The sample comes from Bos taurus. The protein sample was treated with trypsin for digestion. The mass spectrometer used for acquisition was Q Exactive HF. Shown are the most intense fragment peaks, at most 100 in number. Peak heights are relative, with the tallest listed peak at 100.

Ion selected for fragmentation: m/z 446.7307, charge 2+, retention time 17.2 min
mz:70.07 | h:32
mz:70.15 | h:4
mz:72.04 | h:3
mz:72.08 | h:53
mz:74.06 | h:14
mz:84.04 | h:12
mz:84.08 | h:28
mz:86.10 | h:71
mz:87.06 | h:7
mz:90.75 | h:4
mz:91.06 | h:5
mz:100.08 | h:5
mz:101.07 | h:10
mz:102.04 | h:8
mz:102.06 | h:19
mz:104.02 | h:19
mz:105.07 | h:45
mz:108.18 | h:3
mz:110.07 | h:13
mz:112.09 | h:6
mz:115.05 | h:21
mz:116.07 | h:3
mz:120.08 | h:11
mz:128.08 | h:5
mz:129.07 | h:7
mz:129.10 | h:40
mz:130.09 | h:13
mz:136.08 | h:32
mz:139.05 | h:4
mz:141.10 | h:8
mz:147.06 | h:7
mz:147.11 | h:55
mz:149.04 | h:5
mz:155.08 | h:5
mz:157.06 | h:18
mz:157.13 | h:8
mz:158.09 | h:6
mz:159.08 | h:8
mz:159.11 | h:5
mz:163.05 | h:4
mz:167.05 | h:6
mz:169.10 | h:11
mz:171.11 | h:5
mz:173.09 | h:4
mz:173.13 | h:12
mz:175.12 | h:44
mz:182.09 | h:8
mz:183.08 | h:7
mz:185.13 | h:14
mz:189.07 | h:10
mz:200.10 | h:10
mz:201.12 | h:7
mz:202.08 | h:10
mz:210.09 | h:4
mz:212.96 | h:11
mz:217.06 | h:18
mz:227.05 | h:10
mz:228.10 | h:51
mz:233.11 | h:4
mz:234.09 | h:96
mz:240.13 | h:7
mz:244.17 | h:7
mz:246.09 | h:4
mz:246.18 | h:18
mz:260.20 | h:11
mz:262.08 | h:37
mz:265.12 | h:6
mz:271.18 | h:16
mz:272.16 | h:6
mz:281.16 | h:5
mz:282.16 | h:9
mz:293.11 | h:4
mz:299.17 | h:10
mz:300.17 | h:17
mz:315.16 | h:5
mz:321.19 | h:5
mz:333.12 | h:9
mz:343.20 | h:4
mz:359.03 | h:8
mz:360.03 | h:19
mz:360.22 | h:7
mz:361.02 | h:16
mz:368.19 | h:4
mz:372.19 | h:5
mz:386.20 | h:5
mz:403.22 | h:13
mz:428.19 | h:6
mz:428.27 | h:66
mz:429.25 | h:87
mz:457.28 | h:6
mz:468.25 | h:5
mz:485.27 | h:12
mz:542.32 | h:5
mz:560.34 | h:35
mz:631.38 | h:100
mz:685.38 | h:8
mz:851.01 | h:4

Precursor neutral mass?
Evaluating 2 × (m/z − 1.00728) gives 891.447 Da.

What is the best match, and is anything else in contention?
SC[Propionamide]ALSNVK (99%)

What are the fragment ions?
imm. V at 72.08 | imm. K-NH3 at 84.08 | imm. L/I at 86.10 | imm. N at 87.06 | y(1)-H2O at 129.10 | y(1)-NH3 at 130.09 | y(1) at 147.11 | a(2) at 234.09 | y(2) at 246.18 | b(2) at 262.08 | y(5)-NH3 2+ at 272.16 | LSN internal at 315.16 | b(3) at 333.12 | y(3)-NH3 at 343.20 | y(3) at 360.22 | ALSN internal at 386.20 | y(7) 2+ at 403.22 | b(4)-H2O at 428.19 | y(5)-H2O at 542.32 | y(5) at 560.34 | y(6) at 631.38

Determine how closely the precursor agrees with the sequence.
A theoretical m/z of 446.7315 puts the error at -1.7 ppm.

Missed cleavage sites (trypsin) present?
There are none.

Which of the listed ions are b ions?
b2 and b3.